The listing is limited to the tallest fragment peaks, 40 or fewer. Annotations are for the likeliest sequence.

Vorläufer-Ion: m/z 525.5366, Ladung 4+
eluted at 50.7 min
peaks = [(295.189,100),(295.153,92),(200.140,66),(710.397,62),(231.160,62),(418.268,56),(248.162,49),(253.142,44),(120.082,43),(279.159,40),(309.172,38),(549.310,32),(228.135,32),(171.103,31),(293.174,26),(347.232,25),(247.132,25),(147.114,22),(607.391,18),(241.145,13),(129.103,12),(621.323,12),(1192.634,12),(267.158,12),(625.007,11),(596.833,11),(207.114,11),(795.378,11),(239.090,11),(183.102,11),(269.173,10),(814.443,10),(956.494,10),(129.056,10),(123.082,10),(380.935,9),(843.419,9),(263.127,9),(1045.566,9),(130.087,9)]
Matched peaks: {"147.114": "y1", "248.162": "y2", "347.232": "y3", "418.268": "y4", "549.310": "y5", "795.378": "y7", "228.135": "b2", "710.397": "b12^2+", "129.103": "y1-H2O", "130.087": "y1-NH3", "200.140": "a2", "120.082": "Imm-F"}
Assignment: NIFTGKRLNIFDMMAVTK
Estimated confidence: very likely, 90%
Mods: none | Formula: C94H155N25O25S2 | Monoisotopic mass: 2098.1067 Da | Precursor error: +5.0 ppm | Explained intensity: 39% | Protein: Small ribosomal subunit protein mS31 (MRPS31, Q92665) | Location: 249-266 | Taxon: Homo sapiens

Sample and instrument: The sample originates from Homo sapiens. Proteins were proteolysed with trypsin. Spectra were acquired by HCD fragmentation.